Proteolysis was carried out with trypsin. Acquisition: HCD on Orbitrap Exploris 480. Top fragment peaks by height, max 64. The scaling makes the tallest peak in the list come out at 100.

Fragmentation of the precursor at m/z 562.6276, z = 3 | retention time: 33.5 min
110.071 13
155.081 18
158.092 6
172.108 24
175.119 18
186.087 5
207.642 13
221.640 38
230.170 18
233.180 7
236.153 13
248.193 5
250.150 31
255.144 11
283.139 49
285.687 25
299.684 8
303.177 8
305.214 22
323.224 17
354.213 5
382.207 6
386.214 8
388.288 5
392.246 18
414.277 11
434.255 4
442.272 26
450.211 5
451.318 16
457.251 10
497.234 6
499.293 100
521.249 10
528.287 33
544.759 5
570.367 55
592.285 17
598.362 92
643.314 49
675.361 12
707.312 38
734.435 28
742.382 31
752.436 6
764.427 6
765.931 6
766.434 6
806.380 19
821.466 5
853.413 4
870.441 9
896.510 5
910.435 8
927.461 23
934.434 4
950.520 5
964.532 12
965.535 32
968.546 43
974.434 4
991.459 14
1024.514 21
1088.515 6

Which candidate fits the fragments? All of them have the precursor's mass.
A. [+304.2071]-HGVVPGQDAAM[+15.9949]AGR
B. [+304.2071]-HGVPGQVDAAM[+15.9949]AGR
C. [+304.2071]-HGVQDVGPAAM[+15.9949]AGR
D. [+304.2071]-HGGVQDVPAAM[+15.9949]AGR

It is B, [+304.2071]-HGVPGQVDAAM[+15.9949]AGR.

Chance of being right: 99%
Interpreted peaks: 175.119 y1; 303.177 y3; 450.211 y4; 521.249 y5; 592.285 y6; 707.312 y7; 806.380 y8; 934.434 y9; 991.459 y10; 1088.515 y11; 544.759 y11++; 442.272 b1; 221.640 b1++; 499.293 b2; 250.150 b2++; 598.362 b3; 299.684 b3++; 752.436 b5; 158.092 y1-NH3; 386.214 y4-CH4SO; 457.251 y5-CH4SO; 528.287 y6-CH4SO; 643.314 y7-CH4SO; 742.382 y8-CH4SO; 870.441 y9-CH4SO; 927.461 y10-CH4SO; 974.434 y10-NH3; 1024.514 y11-CH4SO; 414.277 a1; 570.367 a3; 155.081 int PG; 186.087 int GQ; 283.139 int PGQ; 382.207 int VPGQ; 497.234 int PGQVD; 110.071 imm. H; 305.214 cleaved tag